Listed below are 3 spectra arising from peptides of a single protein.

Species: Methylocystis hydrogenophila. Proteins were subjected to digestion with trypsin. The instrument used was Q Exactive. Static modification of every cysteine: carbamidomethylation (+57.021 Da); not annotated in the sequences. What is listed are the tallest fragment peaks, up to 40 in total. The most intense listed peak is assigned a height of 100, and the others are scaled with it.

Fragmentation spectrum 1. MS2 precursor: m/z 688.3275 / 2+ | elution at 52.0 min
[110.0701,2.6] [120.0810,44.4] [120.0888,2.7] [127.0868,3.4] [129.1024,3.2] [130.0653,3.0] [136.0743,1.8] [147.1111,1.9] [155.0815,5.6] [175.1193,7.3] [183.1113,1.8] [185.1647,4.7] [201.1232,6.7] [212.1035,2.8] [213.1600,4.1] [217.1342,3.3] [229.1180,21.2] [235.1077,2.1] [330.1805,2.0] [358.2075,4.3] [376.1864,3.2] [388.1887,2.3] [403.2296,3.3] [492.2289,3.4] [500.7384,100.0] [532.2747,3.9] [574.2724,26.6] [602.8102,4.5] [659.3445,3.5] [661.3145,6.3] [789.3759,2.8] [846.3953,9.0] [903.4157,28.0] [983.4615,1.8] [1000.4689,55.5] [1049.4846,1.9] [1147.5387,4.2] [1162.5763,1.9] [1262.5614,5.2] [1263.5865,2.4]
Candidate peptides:
- IDFPGGQEEVER, very high
Identified fragments: 120.0810 -> immonium F, 127.0868 -> int PG-CO, 155.0815 -> int PG, 175.1193 -> y1+, 201.1232 -> a2+, 212.1035 -> int PGG, 229.1180 -> b2+, 376.1864 -> b3+, 403.2296 -> y3+, 492.2289 -> y9-NH3++, 500.7384 -> y9++, 532.2747 -> y4+, 574.2724 -> y10++, 661.3145 -> y5+, 789.3759 -> y6+, 846.3953 -> y7+, 903.4157 -> y8+, 1000.4689 -> y9+, 1147.5387 -> y10+, 1262.5614 -> y11+

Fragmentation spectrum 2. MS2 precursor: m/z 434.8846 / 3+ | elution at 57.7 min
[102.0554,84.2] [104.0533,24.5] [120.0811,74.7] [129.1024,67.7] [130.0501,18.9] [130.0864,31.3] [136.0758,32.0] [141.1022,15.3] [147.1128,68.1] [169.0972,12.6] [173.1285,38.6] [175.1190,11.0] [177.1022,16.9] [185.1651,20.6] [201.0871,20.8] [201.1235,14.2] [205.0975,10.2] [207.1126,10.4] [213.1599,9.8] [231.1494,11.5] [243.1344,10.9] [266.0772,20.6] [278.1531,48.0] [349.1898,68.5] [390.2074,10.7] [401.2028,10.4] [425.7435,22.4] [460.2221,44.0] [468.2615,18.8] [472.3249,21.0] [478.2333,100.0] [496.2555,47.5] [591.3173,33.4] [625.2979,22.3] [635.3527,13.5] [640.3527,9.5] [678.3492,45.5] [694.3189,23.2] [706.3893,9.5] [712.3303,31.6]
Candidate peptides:
- KYGFESLEAMK, very high
Identified fragments: 102.0554 -> immonium E, 104.0533 -> immonium M, 120.0811 -> immonium F, 129.1024 -> y1-H2O+, 130.0864 -> y1-NH3+, 136.0758 -> immonium Y, 147.1128 -> y1+, 173.1285 -> int SL-CO, 177.1022 -> int GF-CO, 201.0871 -> int EA, 201.1235 -> int SL, 205.0975 -> int GF, 243.1344 -> int LE, 278.1531 -> y2+, 349.1898 -> b3+, 401.2028 -> int SLEA, 460.2221 -> y4-H2O+, 468.2615 -> a4+, 478.2333 -> y4+, 496.2555 -> b4+, 591.3173 -> y5+, 625.2979 -> b5+, 678.3492 -> y6+, 694.3189 -> b6-H2O+, 712.3303 -> b6+

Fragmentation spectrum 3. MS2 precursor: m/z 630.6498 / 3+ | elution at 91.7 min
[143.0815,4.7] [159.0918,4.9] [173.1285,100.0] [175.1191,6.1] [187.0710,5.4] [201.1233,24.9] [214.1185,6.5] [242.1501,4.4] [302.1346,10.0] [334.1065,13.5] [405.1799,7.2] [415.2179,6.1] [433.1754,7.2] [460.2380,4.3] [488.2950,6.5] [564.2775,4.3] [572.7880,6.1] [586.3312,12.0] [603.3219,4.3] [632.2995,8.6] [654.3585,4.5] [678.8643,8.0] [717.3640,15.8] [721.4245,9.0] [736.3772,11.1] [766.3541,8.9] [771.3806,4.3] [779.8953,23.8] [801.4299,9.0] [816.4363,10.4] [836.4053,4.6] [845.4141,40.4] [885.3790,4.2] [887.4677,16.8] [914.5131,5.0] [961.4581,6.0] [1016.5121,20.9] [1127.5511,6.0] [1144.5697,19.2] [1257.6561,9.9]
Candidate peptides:
- SIMSDVLQEAVNDANRK, very high
Identified fragments: 173.1285 -> a2+, 187.0710 -> int DA, 201.1233 -> b2+, 214.1185 -> int VN, 242.1501 -> int LQ, 302.1346 -> int SDV, 334.1065 -> int MSD, 415.2179 -> int SDVL, 433.1754 -> int MSDV, 488.2950 -> y4+, 564.2775 -> y10-NH3++, 572.7880 -> y10++, 603.3219 -> y5+, 678.8643 -> y12++, 717.3640 -> y6+, 736.3772 -> y13++, 771.3806 -> y14-NH3++, 779.8953 -> y14++, 816.4363 -> y7+, 836.4053 -> y15-H2O++, 845.4141 -> y15++, 887.4677 -> y8+, 1016.5121 -> y9+, 1127.5511 -> y10-NH3+, 1144.5697 -> y10+, 1257.6561 -> y11+

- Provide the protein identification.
  Trigger factor (tig, A0A3G8M2I2, Methylocystis rosea).

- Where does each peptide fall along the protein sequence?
  SIMSDVLQEAVNDANRK (61-77), IDFPGGQEEVER (92-103), KYGFESLEAMK (265-275).

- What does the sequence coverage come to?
  Sequence coverage: 40/448 residues, 9%.